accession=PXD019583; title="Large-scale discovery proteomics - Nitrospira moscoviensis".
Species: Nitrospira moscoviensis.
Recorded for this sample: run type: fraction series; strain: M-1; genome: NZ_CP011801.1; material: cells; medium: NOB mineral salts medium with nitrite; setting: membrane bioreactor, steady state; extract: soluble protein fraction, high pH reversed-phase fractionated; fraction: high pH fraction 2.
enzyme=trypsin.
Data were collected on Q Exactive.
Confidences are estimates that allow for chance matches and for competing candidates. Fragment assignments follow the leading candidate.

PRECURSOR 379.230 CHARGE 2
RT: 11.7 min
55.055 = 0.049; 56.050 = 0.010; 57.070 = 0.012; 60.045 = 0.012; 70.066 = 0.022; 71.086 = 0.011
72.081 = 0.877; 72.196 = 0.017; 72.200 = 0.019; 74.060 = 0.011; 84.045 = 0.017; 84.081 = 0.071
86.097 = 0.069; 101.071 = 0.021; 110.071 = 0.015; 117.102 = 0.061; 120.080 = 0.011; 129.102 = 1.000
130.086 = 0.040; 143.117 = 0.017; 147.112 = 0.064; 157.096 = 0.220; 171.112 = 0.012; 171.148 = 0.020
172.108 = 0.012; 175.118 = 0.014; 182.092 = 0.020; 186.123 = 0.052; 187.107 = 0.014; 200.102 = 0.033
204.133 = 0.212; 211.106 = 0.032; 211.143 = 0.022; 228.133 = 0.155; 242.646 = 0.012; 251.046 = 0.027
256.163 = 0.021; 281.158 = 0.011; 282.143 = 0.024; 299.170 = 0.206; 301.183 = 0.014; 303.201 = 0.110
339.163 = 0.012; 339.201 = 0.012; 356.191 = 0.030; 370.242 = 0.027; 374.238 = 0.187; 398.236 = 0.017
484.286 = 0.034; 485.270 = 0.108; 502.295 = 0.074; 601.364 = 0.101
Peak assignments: 147.112 = y1, 204.133 = y2, 303.201 = y3, 374.238 = y4, 502.295 = y5, 601.364 = y6, 301.183 = y6^2+, 157.096 = b2, 256.163 = b3, 130.086 = y1-17, 186.123 = y2-18, 187.107 = y2-17, 485.270 = y5-17, 129.102 = a2, 143.117 = AV-28 internal, 171.112 = AV internal, 172.108 = QA-28 internal, 200.102 = QA internal, 228.133 = VQ internal, 299.170 = VQA internal, 356.191 = QAVG internal, 398.236 = VVQA internal, 72.081 = Imm-V, 84.045 = Imm-Q-17, 84.081 = Imm-K-17, 101.071 = Imm-Q
Candidate: GVVQAVGK
Estimated confidence: near certain, 99%
Chemical formula: C33H60N10O10
Matched intensity: 86%
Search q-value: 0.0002
Source protein: Co-chaperonin GroES (groS, A0A0K2GAU8)
Location: 50-57
Neutral mass: 756.445 Da